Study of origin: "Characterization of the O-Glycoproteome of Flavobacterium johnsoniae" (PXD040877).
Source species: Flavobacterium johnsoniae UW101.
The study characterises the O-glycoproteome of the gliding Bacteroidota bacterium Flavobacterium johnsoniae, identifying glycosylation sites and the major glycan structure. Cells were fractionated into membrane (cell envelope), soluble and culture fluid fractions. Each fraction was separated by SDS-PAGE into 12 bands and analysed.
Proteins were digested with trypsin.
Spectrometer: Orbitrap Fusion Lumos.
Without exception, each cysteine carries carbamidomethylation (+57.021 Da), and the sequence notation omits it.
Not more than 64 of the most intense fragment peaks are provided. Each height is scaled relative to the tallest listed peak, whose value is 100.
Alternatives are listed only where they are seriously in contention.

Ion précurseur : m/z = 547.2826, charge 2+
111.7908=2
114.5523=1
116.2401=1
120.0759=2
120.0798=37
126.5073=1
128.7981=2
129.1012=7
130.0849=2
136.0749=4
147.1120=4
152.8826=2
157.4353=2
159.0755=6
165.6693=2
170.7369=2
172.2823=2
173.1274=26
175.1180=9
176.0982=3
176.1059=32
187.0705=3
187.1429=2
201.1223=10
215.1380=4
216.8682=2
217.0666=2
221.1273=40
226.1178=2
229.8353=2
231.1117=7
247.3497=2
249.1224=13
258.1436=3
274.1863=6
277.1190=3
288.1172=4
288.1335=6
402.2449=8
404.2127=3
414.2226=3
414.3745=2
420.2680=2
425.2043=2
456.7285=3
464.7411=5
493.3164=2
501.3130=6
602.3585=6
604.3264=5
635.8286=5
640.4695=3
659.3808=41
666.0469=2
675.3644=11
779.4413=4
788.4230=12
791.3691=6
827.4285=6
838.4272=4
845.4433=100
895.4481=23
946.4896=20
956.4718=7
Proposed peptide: FTGEGTVQVR (secure, 99%)
Mods: none
Molecular formula: C47H76N14O16
Monoisotopic mass: 1092.5564 Da
Precursor mass error: -5.2 ppm
Matched intensity: 68%
Cleavages seen: 9 of 9
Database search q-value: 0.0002
Taxon: Flavobacterium johnsoniae
Precursor neutral mass: 1092.551 Da
Fragment ions: y8 (845.4433), y6 (659.3808), a2 (221.1273), F immonium (120.0798), int(TV-CO) (173.1274), y9 (946.4896), b2 (249.1224), y7 (788.4230), int(TV) (201.1223), y1 (175.1180), y3 (402.2449), b2-H2O (231.1117), b3-H2O (288.1335), int(TG) (159.0755), y4 (501.3130), y2 (274.1863), y8-H2O (827.4285), y5 (602.3585), y9-H2O 2+ (464.7411), int(TGE) (288.1172), int(GTV) (258.1436), y8-H2O 2+ (414.2226), int(GE) (187.0705)